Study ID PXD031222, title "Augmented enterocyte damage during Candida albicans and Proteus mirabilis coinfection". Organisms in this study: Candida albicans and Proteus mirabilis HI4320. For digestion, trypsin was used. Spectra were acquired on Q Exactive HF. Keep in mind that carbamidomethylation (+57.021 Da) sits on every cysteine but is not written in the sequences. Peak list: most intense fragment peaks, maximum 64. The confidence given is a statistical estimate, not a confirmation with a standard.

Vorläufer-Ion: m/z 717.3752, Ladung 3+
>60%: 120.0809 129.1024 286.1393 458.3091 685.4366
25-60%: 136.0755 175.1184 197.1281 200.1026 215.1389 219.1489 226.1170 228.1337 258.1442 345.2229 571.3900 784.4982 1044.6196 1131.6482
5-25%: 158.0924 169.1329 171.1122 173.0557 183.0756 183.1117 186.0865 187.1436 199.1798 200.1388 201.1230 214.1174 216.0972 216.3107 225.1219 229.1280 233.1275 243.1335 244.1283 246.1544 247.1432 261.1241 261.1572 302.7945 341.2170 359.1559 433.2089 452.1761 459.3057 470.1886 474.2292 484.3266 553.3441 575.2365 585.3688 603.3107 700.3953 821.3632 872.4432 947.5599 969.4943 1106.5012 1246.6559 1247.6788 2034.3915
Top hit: DGIFVEDKDSPYVNIIVAR
P(correct): 0.99
Modifications: none; Chemical formula: C97H152N24O31; Theoretical neutral mass: 2149.1055 Da; Protein match: Lipoprotein (metQ, B4F246); Species: Proteus mirabilis; Measured neutral mass: 2149.104 Da
What each peak is: 175.1184 y1 +R, 246.1544 y2 +A, 345.2229 y3 +V, 458.3091 y4 +I, 571.3900 y5 +I, 685.4366 y6 +N, 784.4982 y7 +V, 947.5599 y8 +Y, 1044.6196 y9 +P, 1131.6482 y10 +S, 1246.6559 y11 +D, 173.0557 b2 +DG, 286.1393 b3 +I, 433.2089 b4 +F, 1106.5012 b10, 158.0924 y1-NH3, 229.1280 y2-NH3, 258.1442 a3, 171.1122 internal GI, 200.1388 internal NI-CO, 214.1174 internal VN, 219.1489 internal FV-CO, 228.1337 internal NI, 233.1275 internal PY-CO, 244.1283 internal DK, 247.1432 internal FV, 261.1241 internal PY, 261.1572 internal IF, 341.2170 internal NII, 359.1559 internal DKD, 120.0809 imm. F, 136.0755 imm. Y